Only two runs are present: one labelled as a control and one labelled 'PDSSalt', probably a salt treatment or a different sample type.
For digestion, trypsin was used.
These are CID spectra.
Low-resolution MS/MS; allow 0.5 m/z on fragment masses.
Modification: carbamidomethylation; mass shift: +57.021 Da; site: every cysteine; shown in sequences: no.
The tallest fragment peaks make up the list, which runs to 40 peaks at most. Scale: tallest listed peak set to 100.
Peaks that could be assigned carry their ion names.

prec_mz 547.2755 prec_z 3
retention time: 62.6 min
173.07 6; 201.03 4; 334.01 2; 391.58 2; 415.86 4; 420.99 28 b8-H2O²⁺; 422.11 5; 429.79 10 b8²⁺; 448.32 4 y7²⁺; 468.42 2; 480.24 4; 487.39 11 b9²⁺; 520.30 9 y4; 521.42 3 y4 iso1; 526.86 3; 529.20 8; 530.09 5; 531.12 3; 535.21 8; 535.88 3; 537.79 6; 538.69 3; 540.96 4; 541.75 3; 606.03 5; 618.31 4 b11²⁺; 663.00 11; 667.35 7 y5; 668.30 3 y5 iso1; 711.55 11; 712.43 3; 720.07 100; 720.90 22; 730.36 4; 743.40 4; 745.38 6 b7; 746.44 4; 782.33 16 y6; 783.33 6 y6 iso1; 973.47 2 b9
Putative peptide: KPPGFAFIDFDETR
Match confidence: firm
Other possibilities: nothing close
Modified residues: none | Theoretical neutral mass: 1638.8042 Da | Precursor mass error: +0.3 ppm | Bond coverage: 5 of 13 | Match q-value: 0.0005